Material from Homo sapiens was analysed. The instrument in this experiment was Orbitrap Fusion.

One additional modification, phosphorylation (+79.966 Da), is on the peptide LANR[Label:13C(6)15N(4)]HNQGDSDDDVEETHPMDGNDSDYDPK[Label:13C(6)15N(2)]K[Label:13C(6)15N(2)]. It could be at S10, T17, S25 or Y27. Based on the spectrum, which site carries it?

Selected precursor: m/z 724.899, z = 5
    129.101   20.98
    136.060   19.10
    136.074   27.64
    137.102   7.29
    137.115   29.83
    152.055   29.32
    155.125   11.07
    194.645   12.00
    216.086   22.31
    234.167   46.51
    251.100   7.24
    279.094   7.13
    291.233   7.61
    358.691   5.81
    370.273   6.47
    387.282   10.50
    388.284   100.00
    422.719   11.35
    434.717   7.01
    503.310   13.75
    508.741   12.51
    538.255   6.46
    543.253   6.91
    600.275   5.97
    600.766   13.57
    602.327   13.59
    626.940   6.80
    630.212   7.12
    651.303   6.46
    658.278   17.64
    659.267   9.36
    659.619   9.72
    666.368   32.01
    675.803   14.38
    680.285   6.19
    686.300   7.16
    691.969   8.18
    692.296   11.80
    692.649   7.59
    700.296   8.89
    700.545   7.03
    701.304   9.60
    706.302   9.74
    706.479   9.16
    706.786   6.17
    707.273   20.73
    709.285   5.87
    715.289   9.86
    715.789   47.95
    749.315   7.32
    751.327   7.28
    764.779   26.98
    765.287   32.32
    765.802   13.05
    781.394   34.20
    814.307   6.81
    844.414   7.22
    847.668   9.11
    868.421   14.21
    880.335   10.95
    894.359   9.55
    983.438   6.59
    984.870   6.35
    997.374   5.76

S10 is the site: LANR[Label:13C(6)15N(4)]HNQGDS[Phospho]DDDVEETHPMDGNDSDYDPK[Label:13C(6)15N(2)]K[Label:13C(6)15N(2)]. For b12 2+ at 707.273, b13 2+ at 764.779 and b14 2+ at 814.307, S10 gives a match and placement on T17 gives none. The evidence from b12 2+ at 707.273, b13 2+ at 764.779 and y7 at 868.421 fits S10 and not S25. Putting the modification on S10 matches y5 at 666.368, b13 2+ at 764.779 and y6 at 781.394; putting it on Y27 does not.

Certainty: secure
Annotated peaks:
136.074: immonium Y
137.115: y1-H2O
155.125: y1
194.645: y3 2+
234.167: int(PK[Label:13C(6)15N(2)])
251.100: int(DY-CO)
279.094: int(DY)
291.233: y2
358.691: b6 2+
370.273: y3-H2O
388.284: y3
422.719: b7 2+
434.717: y7 2+
503.310: y4
508.741: b9 2+
543.253: b10-H3PO4 2+
600.766: b11-H3PO4 2+
602.327: b5
630.212: int(PMDGND)
658.278: b12-H3PO4 2+
666.368: y5
707.273: b12 2+
715.789: b13-H3PO4 2+
749.315: y13 2+
764.779: b13 2+
765.287: b13 2+ M+1
765.802: b13 2+ M+2
781.394: y6
814.307: b14 2+
868.421: y7
894.359: b16-H3PO4 2+
983.438: y8
984.870: b17-H2O 2+